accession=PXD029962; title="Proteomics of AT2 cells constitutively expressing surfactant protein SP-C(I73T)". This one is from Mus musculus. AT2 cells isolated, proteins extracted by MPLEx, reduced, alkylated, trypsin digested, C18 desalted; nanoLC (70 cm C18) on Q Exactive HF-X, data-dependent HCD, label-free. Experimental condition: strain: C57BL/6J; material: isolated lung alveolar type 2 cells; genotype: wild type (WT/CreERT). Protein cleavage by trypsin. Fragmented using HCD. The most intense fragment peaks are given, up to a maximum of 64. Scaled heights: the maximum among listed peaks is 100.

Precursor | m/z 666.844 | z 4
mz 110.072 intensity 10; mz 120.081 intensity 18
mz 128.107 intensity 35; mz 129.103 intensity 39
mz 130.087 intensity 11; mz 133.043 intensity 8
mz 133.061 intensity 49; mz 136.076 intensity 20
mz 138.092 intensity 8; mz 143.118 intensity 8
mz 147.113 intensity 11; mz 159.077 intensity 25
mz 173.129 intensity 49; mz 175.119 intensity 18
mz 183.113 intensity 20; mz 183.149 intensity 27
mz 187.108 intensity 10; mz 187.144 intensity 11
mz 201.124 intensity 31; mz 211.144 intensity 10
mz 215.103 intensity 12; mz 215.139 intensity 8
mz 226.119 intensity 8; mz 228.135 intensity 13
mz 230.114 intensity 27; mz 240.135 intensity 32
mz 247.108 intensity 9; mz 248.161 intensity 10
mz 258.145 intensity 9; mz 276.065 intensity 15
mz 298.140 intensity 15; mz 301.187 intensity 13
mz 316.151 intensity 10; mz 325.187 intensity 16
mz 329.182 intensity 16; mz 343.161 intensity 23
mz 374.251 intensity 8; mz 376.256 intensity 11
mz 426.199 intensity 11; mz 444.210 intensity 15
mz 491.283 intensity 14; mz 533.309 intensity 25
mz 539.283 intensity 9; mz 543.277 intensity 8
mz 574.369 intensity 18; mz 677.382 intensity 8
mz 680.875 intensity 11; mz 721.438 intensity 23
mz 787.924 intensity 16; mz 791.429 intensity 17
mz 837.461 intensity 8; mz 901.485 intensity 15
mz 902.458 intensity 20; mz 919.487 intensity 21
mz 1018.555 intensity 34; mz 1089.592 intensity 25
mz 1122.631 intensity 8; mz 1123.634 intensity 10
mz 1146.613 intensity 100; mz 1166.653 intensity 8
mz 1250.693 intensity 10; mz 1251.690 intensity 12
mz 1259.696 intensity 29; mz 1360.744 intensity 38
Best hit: DC(cam)PLNTEAASNKLQSSNIFTVAKR
Estimated probability: 90%
Other candidates: -
Molecular formula: C112H186N34O39S
Theoretical neutral mass: 2663.3337 Da
Backbone bonds with an ion: 8 of 23
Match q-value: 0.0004
Measured neutral mass: 2663.347 Da
Peak identities:
y1+	175.119
y3+	374.251
y5+	574.369
y6+	721.438
y10+	1122.631
y11+	1250.693
y21++	1146.613
b2+	276.065
int(AAS)	230.114
int(PLN)	325.187
int(LNT)	329.182
imm. F	120.081
imm. C(cam)	133.043
y10+ isotope	1123.634
y11+ isotope	1251.690